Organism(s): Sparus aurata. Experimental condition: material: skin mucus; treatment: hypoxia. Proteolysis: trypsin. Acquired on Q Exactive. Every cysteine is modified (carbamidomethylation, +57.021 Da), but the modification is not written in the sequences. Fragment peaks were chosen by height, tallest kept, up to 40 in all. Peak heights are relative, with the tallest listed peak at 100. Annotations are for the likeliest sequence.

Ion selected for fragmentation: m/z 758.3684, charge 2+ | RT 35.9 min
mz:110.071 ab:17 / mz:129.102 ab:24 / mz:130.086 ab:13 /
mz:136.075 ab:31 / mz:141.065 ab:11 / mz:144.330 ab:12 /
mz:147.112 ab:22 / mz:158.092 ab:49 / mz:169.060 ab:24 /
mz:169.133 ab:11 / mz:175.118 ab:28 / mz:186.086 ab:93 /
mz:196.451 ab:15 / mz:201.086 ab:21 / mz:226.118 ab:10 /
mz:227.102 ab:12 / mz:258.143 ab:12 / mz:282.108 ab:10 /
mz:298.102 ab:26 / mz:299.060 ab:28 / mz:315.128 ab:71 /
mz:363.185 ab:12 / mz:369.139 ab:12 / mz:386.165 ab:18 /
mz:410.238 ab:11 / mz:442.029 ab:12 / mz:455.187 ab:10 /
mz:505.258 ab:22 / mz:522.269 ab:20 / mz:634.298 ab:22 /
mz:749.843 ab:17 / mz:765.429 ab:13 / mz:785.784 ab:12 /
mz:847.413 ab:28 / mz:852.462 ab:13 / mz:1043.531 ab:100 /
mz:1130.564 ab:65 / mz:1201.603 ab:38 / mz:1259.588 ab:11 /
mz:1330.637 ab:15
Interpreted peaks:
- y1+ +K, 147.112
- y3+ +SE, 363.185
- y5+ +AA, 505.258
- y6+ +E, 634.298
- y8+ +NV, 847.413
- y10+ +PV, 1043.531
- y10++, 522.269
- y11+ +S, 1130.564
- y12+ +A, 1201.603
- y13+ +E, 1330.637
- b2+ +NA, 186.086
- b3+ +E, 315.128
- b4+ +A, 386.165
- y1-H2O+, 129.102
- y1-NH3+, 130.086
- y2-H2O+, 258.143
- b2-NH3+, 169.060
- b3-NH3+, 298.102
- b4-NH3+, 369.139
- b5-H2O+, 455.187
- a2+, 158.092
- parent-NH3++, 749.843
- internal-AE, 201.086
- internal-PVNV, 410.238
Proposed peptides:
1. NAEASPVNVEAASEK | almost certain
Modified residues: none
Molecular formula: C62H102N18O26
Error: +0.6 ppm
Explained intensity: 75%
Bond coverage: 9 of 14
Source protein: E3 ubiquitin-protein ligase RING2 (RNF2, A0A671XZJ5)
Species: Sparus aurata
Stretches of unproven order: N1-A2, P6-V7, N8-V9, S13-E14